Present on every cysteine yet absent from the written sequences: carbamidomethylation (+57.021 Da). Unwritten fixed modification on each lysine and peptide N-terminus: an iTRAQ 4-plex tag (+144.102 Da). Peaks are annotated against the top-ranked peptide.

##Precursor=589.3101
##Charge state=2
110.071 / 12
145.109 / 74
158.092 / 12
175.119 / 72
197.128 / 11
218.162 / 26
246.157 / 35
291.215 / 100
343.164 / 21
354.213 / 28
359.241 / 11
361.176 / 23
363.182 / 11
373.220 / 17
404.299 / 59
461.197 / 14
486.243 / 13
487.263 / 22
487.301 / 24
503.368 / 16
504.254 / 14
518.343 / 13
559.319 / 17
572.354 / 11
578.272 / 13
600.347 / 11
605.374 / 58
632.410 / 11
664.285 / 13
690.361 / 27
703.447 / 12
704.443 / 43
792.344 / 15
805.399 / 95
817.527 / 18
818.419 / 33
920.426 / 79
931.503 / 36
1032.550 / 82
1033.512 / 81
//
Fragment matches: 175.12 [y1] | 578.27 [y5] | 805.40 [y8] | 920.43 [y9] | 373.22 [b2] | 487.26 [b4] | 600.35 [b5] | 158.09 [y1-NH3] | 572.35 [a5] | 343.16 [internal-DGGI] | 145.11 [intact tag]
Top hit: IDGGITGNMR
Match confidence: 0.99
PTMs: only the fixed ones
Formula: C45[13C]3H84N15[15N]O16S
Theoretical neutral mass: 1176.6043 Da
Precursor mass error: +1.1 ppm
Bonds covered: 5 of 9
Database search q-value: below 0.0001
Protein: Chromodomain-helicase-DNA-binding protein 4 (Chd4, Q6PDQ2)
Protein positions: 1089-1098
Protein's organism: Mus musculus

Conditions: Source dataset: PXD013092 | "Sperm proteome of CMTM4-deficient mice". The biological material was derived from Mus musculus. Sample details: material: sperm; itraq mix: Cmtm4 knockout and wild type. Protein digestion was performed with trypsin. Acquisition was done on Q Exactive.